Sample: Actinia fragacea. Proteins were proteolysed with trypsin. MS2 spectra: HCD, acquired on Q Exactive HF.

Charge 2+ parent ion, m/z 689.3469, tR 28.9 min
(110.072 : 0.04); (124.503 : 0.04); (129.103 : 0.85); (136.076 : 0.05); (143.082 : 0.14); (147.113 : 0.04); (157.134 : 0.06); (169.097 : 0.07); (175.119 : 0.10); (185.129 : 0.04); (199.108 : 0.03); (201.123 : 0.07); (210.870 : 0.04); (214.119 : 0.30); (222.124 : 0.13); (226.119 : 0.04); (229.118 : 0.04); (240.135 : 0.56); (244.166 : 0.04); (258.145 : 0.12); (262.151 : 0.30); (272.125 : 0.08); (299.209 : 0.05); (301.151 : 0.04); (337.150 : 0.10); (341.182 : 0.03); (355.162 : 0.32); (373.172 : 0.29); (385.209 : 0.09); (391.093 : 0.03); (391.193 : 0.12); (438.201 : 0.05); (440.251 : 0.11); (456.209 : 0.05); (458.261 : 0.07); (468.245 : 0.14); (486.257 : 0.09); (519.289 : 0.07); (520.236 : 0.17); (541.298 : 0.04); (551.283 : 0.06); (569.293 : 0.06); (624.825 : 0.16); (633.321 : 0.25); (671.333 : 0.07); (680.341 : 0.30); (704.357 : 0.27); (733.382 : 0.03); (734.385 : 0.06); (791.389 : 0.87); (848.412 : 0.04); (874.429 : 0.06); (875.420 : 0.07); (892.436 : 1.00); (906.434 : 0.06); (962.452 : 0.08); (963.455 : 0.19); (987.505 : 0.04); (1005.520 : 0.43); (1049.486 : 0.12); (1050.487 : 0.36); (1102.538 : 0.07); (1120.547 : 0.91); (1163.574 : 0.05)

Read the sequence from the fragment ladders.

Taking the precursor at m/z 689.3469 with its charge of 2+, we get a neutral mass of 1376.679 Da.

y series, reading in from the C-terminus, initial value water plus a proton (19.018):
y1 175.119: +156.101 = R
y2 262.151: +87.032 = S
y3 391.193: +129.042 = E
y4 520.236: +129.043 = E
y5 633.321: +113.085 = L/I
y6 704.357: +71.036 = A
y7 791.389: +87.032 = S
y8 892.436: +101.047 = T
y9 1005.520: +113.084 = L/I
y10 1120.547: +115.027 = D
Gap from the last y ion to MH+: 257.14 = a gap consistent with E + K, or R + T

Reading from the N-terminal end, the b series starts at a proton (1.007):
b2 258.145: +257.138 = a gap consistent with E + K, or R + T
b3 373.172: +115.027 = D
b4 486.257: +113.085 = L/I
b? 987.505: +501.248 = an open gap
Subtracting water and the last b ion from MH+: 372.17 = a gap consistent with W + W

Result: {257.138}DLTSALEESR, incomplete where a mass is shown. Leu and Ile weigh the same, so both are written L.

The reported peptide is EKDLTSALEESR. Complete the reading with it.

257.138 = EK (calculated 257.138)
Calculated mass 1376.678 Da; observed 1376.679 Da.

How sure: 0.99
Fragment assignments: 892.436: y8; 1120.547: y10; 791.389: y7; 240.135: b2-H2O; 1005.520: y9; 355.162: b3-H2O; 680.341: prec-H2O^2+; 262.151: y2; 373.172: b3; 704.357: y6; 633.321: y5; 520.236: y4; 624.825: y11^2+; 468.245: b4-H2O; 391.193: y3; 258.145: b2; 175.119: y1; 486.257: b4; 1102.538: y10-H2O; 201.123: internal DL-CO; 458.261: a4; 874.429: y8-H2O; 569.293: b5-H2O; 157.134: internal AL-CO; 987.505: b9; 185.129: internal AL; 229.118: internal DL
Likely interfering peptide: AAALSGGDVDASVSR (2+, m/z 688.34): 143.082: b2; 214.119: b3; 519.289: y5; 733.382: y7; 848.412: y8; 962.452: y10; 1049.486: y11